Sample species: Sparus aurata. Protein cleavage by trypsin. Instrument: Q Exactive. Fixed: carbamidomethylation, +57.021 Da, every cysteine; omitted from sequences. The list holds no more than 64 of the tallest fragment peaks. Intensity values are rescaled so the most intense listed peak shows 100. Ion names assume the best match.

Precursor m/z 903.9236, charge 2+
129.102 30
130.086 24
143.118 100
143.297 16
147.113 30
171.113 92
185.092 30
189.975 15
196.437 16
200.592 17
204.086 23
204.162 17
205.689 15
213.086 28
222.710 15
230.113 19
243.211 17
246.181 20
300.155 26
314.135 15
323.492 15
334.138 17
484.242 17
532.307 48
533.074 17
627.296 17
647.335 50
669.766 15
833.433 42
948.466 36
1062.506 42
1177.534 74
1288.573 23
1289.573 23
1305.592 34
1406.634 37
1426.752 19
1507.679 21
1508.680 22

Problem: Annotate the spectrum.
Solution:
129.10 → y1-H2O
130.09 → y1-NH3
143.12 → a2
147.11 → y1
171.11 → b2
230.11 → internal TQ
246.18 → y2
300.16 → b3
484.24 → b5-H2O
532.31 → y5
647.34 → y6
833.43 → y8
948.47 → y9
1062.51 → y10
1177.53 → y11
1288.57 → y12-NH3
1289.57 → y12-NH3 M+1
1305.59 → y12
1406.63 → y13
1507.68 → y14
1508.68 → y14 M+1

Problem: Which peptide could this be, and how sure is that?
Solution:
* AVETTQDNDSVDSQAVK, confident, 99%

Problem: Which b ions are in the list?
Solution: b2 and b3.

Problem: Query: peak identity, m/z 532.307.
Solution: Ion y5 is the peak at m/z 532.307: the last 5 residues (SQAVK), charge 1+.